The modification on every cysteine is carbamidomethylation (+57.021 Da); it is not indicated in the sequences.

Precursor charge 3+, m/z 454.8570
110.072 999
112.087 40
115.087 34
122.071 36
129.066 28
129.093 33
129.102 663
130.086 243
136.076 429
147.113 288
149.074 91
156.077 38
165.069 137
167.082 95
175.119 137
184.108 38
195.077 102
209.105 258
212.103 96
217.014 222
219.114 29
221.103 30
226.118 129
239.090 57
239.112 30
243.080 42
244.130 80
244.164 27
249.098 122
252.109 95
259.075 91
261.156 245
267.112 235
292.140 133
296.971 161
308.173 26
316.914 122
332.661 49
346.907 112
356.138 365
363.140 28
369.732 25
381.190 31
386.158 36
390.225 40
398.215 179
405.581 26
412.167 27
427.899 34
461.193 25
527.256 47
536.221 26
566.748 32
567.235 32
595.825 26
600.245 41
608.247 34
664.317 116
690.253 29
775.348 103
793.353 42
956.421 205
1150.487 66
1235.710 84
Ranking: {"MQM(ox)YEHEHNK": 0.55, "M(ox)QMYEHEHNK": 0.40}
Positional isomers that this scan does not fully resolve.
Peak identities (top candidate):
110.072	Imm-H
129.102	y1-H2O
130.086	y1-NH3
136.076	Imm-Y
147.113	y1
243.080	b2-NH3
244.130	y2-NH3
252.109	internal HN
261.156	y2
332.661	y5++
381.190	y3-NH3
398.215	y3
527.256	y4
664.317	y5
775.348	y6-H2O
793.353	y6
956.421	y7

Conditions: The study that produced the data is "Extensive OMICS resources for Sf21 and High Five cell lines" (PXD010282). Species listed for the study: Spodoptera frugiperda and Trichoplusia ni. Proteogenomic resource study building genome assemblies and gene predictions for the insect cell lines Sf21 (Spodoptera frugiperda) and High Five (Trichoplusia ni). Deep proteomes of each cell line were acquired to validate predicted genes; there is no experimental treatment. Recorded for this sample: strain: Sf21; material: cells; extract: tryptic peptides, high pH reversed-phase prefractionated; method: MaxQuant Andromeda peak list, HCD FTMS. Proteolysis was carried out with trypsin. Charge deconvolution was applied to those fragments whose charge was readable.